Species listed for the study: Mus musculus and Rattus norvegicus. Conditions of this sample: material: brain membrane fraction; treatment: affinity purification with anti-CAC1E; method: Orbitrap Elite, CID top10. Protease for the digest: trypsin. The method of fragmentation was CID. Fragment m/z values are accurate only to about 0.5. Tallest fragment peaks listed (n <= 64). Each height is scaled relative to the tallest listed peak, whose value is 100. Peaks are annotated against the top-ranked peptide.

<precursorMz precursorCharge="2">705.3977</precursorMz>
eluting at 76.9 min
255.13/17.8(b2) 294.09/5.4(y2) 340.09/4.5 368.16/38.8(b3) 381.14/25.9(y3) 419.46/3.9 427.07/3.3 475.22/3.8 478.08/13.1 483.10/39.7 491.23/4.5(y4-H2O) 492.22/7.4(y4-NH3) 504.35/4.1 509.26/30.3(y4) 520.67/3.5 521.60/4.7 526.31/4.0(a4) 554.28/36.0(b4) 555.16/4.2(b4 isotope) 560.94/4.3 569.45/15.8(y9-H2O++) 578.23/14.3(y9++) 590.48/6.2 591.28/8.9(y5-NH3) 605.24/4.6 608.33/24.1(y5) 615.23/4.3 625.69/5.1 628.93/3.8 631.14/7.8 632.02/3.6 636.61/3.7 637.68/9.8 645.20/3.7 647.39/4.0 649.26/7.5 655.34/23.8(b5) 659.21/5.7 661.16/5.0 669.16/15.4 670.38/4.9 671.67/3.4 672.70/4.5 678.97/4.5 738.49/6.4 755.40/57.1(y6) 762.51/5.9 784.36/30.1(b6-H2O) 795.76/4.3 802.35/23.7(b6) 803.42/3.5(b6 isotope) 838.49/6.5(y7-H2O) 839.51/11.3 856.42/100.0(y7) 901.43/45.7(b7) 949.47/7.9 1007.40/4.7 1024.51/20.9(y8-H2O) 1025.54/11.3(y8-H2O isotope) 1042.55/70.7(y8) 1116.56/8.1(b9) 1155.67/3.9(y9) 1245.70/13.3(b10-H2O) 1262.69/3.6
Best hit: (fo)-ILLWTFVQSFK
Match probability: 90%
Next best: none found
Modifications: formylation on the N-terminus
Calculated monoisotopic mass: 1408.7755 Da
Error: +3.8 ppm
Bond coverage: 8 of 10
Residues whose order the peaks leave open: I1-L2, F10-K11